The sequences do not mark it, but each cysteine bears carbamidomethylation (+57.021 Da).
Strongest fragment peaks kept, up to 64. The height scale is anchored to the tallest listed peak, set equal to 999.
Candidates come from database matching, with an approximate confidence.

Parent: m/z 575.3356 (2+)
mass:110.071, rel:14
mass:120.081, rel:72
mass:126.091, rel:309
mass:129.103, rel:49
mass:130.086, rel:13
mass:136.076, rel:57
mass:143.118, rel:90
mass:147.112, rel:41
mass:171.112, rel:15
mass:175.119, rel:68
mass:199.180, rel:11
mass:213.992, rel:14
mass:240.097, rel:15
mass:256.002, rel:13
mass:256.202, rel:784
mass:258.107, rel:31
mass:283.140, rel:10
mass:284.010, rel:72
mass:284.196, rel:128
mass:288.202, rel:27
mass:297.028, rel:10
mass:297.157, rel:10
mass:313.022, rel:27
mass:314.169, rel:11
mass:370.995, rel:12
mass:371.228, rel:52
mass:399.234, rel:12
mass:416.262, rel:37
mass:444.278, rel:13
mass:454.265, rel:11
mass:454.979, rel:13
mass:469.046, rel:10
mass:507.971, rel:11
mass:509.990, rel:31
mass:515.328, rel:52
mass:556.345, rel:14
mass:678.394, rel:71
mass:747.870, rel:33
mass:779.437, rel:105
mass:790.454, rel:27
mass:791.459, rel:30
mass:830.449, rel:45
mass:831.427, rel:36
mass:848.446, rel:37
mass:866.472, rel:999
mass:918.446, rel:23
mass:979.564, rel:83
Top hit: [Acetyl]-KISTYVQIR, probability 95%
Elemental formula: C52H88N14O15 | Calculated monoisotopic mass: 1148.6554 Da | Precursor mass error: +1.1 ppm | Share of listed intensity explained: 71% | Backbone bonds with an ion: 8 of 8 | Protein match: TBCC domain-containing protein 1 (TBCCD1, Q9NVR7) | Location: 35-43 | Residues whose order the peaks leave open: none
What each peak is: 175.119: y1+, 288.202: y2+, 416.262: y3+, 515.328: y4+, 678.394: y5+, 779.437: y6+, 866.472: y7+, 979.564: y8+, 171.112: b1+, 284.196: b2+, 371.228: b3+, 399.234: y3-NH3+, 454.265: b4-H2O+, 143.118: a1+, 256.202: a2+, 136.076: Imm-Y

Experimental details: The sample was obtained from Homo sapiens. Proteins were proteolysed with trypsin. The spectra were recorded with HCD fragmentation.